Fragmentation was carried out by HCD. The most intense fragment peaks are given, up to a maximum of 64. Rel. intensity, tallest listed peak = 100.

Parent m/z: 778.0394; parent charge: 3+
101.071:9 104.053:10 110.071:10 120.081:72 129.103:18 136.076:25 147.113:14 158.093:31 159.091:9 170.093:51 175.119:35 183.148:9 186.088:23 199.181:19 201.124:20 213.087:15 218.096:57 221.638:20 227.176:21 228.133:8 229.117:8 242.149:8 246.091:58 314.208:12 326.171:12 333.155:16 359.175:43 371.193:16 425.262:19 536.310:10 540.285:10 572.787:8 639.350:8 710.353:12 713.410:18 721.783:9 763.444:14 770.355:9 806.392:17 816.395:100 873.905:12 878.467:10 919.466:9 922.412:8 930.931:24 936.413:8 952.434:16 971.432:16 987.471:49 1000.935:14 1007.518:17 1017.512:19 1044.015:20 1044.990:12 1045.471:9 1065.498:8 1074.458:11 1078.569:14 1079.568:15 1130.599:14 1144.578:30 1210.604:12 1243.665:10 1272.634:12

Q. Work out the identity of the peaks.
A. 175.119 y1 +R, 763.444 y6, 878.467 y7 +D, 1007.518 y8 +E, 1144.578 y9 +H, 572.787 y9(2+), 1272.634 y10 +Q, 710.353 y11(2+) +F, 816.395 y13(2+) +PD, 873.905 y14(2+) +D, 930.931 y15(2+) +N, 987.471 y16(2+) +L, 1044.015 y17(2+) +I, 246.091 b2 +NM, 359.175 b3 +I, 158.093 y1-NH3, 922.412 y15-NH3(2+), 218.096 a2, 199.181 internal IL-CO, 201.124 internal DL-CO, 213.087 internal DP, 227.176 internal IL, 228.133 internal LN, 229.117 internal DL, 101.071 imm. Q, 104.053 imm. M, 110.071 imm. H, 120.081 imm. F

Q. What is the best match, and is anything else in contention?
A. NMILNDPDFQHEDLNFLTR
Probability: 99%

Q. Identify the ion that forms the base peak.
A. The annotation at m/z 816.395 is y13(2+), which stands for the last 13 residues (PDFQHEDLNFLTR), charge 2+.

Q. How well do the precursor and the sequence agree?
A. The theoretical m/z is 778.0391, which gives an error of +0.4 ppm.